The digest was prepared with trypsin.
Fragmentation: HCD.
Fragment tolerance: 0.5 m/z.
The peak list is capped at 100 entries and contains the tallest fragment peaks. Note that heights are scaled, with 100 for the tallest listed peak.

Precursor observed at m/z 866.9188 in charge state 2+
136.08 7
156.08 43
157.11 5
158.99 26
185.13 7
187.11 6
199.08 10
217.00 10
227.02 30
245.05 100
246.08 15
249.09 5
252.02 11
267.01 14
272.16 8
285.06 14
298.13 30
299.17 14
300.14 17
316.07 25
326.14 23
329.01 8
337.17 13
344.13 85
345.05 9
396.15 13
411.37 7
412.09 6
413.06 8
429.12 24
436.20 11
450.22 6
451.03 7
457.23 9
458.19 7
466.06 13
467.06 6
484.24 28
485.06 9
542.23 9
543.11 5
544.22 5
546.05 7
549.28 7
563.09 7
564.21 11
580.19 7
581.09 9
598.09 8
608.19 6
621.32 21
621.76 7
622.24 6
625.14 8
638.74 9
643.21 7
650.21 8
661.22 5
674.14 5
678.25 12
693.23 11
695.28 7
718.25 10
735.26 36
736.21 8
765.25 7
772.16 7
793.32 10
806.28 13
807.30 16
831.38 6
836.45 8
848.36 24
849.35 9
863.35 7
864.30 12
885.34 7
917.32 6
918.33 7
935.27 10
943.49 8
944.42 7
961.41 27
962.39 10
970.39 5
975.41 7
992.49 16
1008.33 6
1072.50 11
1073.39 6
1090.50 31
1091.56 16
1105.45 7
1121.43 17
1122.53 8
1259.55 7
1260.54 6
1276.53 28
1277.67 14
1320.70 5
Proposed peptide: EDVIWELLNHAQEH (prob. 0.99)
Chemical formula: C77H113N21O25
Matched intensity: 58%
Bonds covered: 12 of 13
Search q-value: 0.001
Measured neutral mass: 1731.823 Da
Order not fixed by the main ion series: E1-D2
Ions assigned: 156.08: y1 | 285.06: y2 | 413.06: y3 | 484.24: y4 | 621.32: y5 | 735.26: y6 | 848.36: y7 | 961.41: y8 | 1090.50: y9 | 1276.53: y10 | 638.74: y10++ | 695.28: y11++ | 245.05: b2 | 344.13: b3 | 457.23: b4 | 643.21: b5 | 885.34: b7 | 1320.70: b11 | 267.01: y2-H2O | 396.15: y3-NH3 | 718.25: y6-NH3 | 831.38: y7-NH3 | 943.49: y8-H2O | 1072.50: y9-H2O | 1259.55: y10-NH3 | 227.02: b2-H2O | 326.14: b3-H2O | 217.00: a2 | 316.07: a3 | 429.12: a4 | 158.99: imm W | 485.06: y4 M+1 | 736.21: y6 M+1 | 849.35: y7 M+1 | 962.39: y8 M+1 | 1091.56: y9 M+1 | 1260.54: y10-NH3 M+1 | 1277.67: y10 M+1